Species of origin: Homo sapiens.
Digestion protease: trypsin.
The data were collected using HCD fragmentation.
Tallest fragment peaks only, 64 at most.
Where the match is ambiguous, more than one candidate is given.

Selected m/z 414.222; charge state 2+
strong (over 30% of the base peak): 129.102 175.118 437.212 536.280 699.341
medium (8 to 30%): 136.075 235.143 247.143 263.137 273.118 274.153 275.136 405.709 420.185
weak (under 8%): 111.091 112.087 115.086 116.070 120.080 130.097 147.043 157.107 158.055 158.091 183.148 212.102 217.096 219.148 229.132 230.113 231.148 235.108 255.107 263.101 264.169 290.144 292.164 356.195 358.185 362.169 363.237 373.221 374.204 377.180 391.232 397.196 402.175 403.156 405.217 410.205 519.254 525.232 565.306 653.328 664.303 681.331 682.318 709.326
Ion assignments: 175.118 -> y1 +R, 290.144 -> y2 +D, 437.212 -> y3 +F, 536.280 -> y4 +V, 699.341 -> y5 +Y, 292.164 -> b2 +KY, 391.232 -> b3 +V, 653.328 -> b5 +FD, 157.107 -> y1-H2O, 158.091 -> y1-NH3, 273.118 -> y2-NH3, 420.185 -> y3-NH3, 519.254 -> y4-NH3, 681.331 -> y5-H2O, 682.318 -> y5-NH3, 274.153 -> b2-H2O, 275.136 -> b2-NH3, 373.221 -> b3-H2O, 374.204 -> b3-NH3, 264.169 -> a2, 363.237 -> a3, 405.217 -> p-H2O(2+), 405.709 -> p-NH3(2+), 219.148 -> internal VF-CO, 235.108 -> internal FD-CO, 235.143 -> internal YV-CO, 247.143 -> internal VF, 263.101 -> internal FD, 263.137 -> internal YV, 362.169 -> internal VFD, 410.205 -> internal YVF, 525.232 -> internal YVFD, 112.087 -> imm R-NH3, 120.080 -> imm F, 136.075 -> imm Y
Proposed sequence: KYVFDR
Assignment confidence: 99%
Not ruled out: nothing close
Modified residues: none
Chemical formula: C39H58N10O10
Calculated mass: 826.4337 Da
Cleavages seen: 5 of 5
Observed mass: 826.429 Da
Order not shown by the fragments: none